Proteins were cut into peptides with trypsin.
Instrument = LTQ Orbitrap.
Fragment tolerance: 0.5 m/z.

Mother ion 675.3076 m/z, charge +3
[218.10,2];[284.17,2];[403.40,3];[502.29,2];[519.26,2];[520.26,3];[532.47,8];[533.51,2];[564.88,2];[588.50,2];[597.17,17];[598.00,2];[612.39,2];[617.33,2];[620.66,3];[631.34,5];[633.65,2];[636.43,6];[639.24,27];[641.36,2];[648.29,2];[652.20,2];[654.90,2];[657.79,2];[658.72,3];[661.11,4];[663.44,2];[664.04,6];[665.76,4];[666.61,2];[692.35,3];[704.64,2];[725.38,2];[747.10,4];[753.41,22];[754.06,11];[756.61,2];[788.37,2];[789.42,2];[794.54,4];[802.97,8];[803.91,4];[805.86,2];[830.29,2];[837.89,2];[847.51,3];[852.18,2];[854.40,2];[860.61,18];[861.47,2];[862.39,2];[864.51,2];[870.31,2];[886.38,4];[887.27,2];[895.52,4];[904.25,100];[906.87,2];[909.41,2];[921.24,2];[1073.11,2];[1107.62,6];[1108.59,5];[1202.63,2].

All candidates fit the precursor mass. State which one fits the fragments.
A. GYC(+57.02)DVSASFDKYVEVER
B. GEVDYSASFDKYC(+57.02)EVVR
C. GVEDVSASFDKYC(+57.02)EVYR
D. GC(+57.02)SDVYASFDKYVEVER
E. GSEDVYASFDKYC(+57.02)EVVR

Select D (GC(+57.02)SDVYASFDKYVEVER). Count of matched b and y ions: 9 for A, 3 for B, 3 for C, 12 for D and 2 for E.

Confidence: 0.99
Fragment matches: y3 at 403.40, y4 at 532.47, y4 iso1 at 533.51, y15-H2O(3+) at 597.17, y5 at 631.34, y10(2+) at 636.43, b13(2+) at 747.10, b7 at 753.41, y6 at 794.54, y14(2+) at 860.61, y15(2+) at 904.25